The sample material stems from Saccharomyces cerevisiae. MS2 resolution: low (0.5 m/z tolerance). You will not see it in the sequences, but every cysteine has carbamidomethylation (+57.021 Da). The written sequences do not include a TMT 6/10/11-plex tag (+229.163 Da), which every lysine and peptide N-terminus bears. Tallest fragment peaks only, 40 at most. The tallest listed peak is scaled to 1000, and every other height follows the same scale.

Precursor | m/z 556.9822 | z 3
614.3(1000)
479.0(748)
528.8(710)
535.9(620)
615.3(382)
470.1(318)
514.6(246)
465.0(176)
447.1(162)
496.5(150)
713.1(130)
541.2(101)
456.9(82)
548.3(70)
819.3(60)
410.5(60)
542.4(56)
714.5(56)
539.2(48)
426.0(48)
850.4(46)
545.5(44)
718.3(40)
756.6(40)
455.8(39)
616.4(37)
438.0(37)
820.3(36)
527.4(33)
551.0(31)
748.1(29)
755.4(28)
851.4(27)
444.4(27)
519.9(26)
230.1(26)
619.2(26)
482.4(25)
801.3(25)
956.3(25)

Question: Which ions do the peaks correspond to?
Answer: 479.0 (b6++) | 614.3 (y6+) | 615.3 (y6+ isotope) | 619.2 (b3+) | 713.1 (y7+) | 718.3 (b4+) | 801.3 (b5-H2O+) | 819.3 (b5+) | 820.3 (b5+ isotope) | 850.4 (y8+) | 851.4 (y8+ isotope) | 956.3 (b6+)

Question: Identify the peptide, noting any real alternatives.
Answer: IEM[+15.9949]VTHVPSALAR - 98%

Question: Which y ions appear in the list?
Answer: y6, y7 and y8.